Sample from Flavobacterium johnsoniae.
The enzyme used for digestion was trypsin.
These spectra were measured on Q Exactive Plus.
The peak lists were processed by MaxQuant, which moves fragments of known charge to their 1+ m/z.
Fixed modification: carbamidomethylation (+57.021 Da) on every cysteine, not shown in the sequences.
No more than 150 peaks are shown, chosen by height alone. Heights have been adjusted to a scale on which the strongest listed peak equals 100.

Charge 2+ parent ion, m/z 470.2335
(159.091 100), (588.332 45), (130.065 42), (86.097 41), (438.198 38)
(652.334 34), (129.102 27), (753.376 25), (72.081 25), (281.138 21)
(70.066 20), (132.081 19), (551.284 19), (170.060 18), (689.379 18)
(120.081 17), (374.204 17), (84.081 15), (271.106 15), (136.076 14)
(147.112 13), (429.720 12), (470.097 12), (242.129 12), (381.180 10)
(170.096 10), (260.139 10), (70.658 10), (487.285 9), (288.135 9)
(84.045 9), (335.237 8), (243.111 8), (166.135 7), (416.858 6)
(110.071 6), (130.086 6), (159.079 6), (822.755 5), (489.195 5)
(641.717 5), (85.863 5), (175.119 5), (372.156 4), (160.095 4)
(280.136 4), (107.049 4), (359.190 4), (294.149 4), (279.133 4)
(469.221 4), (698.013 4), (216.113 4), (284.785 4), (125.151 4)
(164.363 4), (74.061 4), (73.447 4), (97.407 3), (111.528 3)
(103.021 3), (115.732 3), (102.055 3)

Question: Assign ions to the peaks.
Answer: 147.112 y1, 294.149 y2, 381.180 y3, 438.198 y4, 551.284 y5, 652.334 y6, 753.376 y7, 288.135 b2, 129.102 y1-H2O, 130.086 y1-NH3, 374.204 y4-CH4SO, 487.285 y5-CH4SO, 588.332 y6-CH4SO, 689.379 y7-CH4SO, 260.139 a2, 359.190 internal TIGS, 74.061 immonium T, 84.081 immonium K-NH3, 86.097 immonium L/I, 159.091 immonium W, 160.095 immonium W isotope

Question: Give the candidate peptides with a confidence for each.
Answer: WTTIGSM(+15.99)K, probability 99%

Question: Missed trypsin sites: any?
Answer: No, none.

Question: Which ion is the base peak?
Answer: m/z 159.091 is assigned as immonium W, that is, the immonium ion of tryptophan.